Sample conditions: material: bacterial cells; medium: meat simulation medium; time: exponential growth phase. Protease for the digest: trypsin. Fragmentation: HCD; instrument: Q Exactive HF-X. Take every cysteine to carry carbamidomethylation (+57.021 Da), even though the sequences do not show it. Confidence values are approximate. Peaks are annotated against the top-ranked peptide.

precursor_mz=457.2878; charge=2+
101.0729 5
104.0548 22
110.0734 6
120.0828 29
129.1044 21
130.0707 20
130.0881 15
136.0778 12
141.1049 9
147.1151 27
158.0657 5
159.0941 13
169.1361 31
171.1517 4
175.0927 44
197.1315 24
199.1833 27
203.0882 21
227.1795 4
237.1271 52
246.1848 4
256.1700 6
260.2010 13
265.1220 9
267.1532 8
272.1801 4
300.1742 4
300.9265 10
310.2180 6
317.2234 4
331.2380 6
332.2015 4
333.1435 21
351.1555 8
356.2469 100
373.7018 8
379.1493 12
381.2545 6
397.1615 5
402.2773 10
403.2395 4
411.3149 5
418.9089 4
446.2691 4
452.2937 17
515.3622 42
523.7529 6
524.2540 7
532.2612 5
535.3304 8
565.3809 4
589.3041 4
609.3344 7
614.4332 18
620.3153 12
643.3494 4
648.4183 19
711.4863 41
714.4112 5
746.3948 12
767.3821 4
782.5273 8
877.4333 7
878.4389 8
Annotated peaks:
ion	m/z
y1	147.12
y2	260.20
y3	331.24
y4	402.28
y5	515.36
y6	614.43
y7	711.49
y7(2+)	356.25
y8	782.53
b2	203.09
y1-H2O	129.10
y1-NH3	130.09
a2	175.09
int PV-CO	169.14
int PV	197.13
int IAA	256.17
int PVI	310.22
int APVI	381.25
int PVIAA	452.29
int PVIAAL	565.38
imm(M)	104.05
Proposed sequence: MAPVIAALK
Reliability: 99%
Runners-up: none close
PTMs: none; Monoisotopic mass: 912.5467 Da; Error: +15.7 ppm; Bond coverage: 8 of 8; Observed mass: 912.561 Da